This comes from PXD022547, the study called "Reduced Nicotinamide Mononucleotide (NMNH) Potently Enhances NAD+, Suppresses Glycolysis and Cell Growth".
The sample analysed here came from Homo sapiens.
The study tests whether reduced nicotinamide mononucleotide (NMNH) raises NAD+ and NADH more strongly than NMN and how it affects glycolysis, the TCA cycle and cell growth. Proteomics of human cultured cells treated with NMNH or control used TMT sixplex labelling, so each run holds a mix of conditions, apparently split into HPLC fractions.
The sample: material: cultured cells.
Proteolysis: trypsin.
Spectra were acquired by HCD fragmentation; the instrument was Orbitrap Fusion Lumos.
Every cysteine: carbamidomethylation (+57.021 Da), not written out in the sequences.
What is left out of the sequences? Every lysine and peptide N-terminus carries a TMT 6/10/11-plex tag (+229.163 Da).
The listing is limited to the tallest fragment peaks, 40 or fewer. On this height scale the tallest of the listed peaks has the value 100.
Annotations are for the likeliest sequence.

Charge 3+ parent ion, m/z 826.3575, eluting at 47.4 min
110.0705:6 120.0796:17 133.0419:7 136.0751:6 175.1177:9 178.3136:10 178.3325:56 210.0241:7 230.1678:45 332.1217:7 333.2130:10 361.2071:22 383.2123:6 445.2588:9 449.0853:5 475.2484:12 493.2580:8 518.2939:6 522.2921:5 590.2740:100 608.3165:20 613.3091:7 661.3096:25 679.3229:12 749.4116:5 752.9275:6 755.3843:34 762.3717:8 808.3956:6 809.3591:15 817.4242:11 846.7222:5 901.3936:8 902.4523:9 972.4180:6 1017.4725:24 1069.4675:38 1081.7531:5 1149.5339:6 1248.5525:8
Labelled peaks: 175.12 is y1 +R, 383.21 is y3 +AH, 613.31 is y5 +TE, 901.39 is y7 +CQ, 972.42 is y8 +A, 1069.47 is y9 +P, 445.26 is b2 +SQ, 608.32 is b3 +Y, 755.38 is b4 +F, 902.45 is b5 +F, 1017.47 is b6 +D, 1248.55 is b8 +CA, 110.07 is Imm-H, 120.08 is Imm-F, 133.04 is Imm-C(cam), 136.08 is Imm-Y, 230.17 is tag ion
First choice: SQYFFDCACPACQTEAHR
Estimated confidence: high, 99%
Could also be: nothing close
Error: -2.2 ppm
Explained intensity: 42%
Backbone bonds with an ion: 12 of 17
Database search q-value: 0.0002
Protein match: Protein-lysine N-methyltransferase SMYD4 (SMYD4, Q8IYR2)
Protein's organism: Homo sapiens
Precursor neutral mass: 2476.051 Da